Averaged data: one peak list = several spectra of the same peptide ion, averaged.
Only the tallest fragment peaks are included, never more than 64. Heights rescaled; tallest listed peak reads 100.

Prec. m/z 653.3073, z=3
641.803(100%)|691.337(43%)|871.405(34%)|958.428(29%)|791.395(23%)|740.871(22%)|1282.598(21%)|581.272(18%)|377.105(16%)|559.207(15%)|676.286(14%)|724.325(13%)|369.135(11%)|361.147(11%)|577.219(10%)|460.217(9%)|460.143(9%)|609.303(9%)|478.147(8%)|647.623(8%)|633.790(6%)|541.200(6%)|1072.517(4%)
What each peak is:
y5	609.303
y6 +D	724.325
y7 +F	871.405
y8 +S	958.428
y11 +PNL	1282.598
y11^2+	641.803
y12^2+ +V	691.337
y13^2+ +V	740.871
y14^2+ +T	791.395
y15^3+ +C[Carbamidomethyl]	581.272
b3 +TDC[Carbamidomethyl]	377.105
b4 +T	478.147
b5 +V	577.219
b6 +V	676.286
b4-H2O	460.143
b5-H2O	559.207
precursor-NH3^3+	647.623
internal C[Carbamidomethyl]TV	361.147
internal C[Carbamidomethyl]TVV	460.217
Suggested sequence: TDC[Carbamidomethyl]TVVPNLSFDTHHSK, secure, 99%
Intensity explained: 94%; Bonds covered: 9 of 16; Order not shown by the fragments: T1-D2, P7-L9, T13-K17

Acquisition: The sample was obtained from Zea mays. The experiment used CID for fragmentation.